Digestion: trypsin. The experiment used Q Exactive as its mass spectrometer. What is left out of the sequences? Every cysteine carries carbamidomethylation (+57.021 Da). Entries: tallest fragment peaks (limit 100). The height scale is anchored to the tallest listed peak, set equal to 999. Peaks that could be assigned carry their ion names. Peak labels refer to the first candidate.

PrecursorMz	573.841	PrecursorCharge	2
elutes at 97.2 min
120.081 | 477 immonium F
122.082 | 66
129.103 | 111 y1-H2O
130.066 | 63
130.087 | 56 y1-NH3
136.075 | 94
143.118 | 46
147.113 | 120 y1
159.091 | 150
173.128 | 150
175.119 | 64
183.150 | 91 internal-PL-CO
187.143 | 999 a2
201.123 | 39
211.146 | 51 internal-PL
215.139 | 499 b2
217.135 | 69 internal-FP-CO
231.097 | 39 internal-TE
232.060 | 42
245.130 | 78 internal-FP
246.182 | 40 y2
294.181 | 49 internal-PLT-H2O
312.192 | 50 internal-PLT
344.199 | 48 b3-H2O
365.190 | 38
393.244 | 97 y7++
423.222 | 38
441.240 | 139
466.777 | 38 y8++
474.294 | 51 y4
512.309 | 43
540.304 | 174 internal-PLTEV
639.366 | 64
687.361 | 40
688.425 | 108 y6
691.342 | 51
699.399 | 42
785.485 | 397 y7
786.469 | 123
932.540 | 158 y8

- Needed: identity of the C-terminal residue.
  Lysine, symbol K.

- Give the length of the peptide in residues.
  It has 10 residues.

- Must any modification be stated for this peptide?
  Negative.

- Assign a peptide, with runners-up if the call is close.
  TLFPLTEVVK
Reliability: very strong
Alternatives: none

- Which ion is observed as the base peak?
  The annotation at m/z 187.143 is a2, which stands for the first 2 residues (TL), charge 1+, minus CO.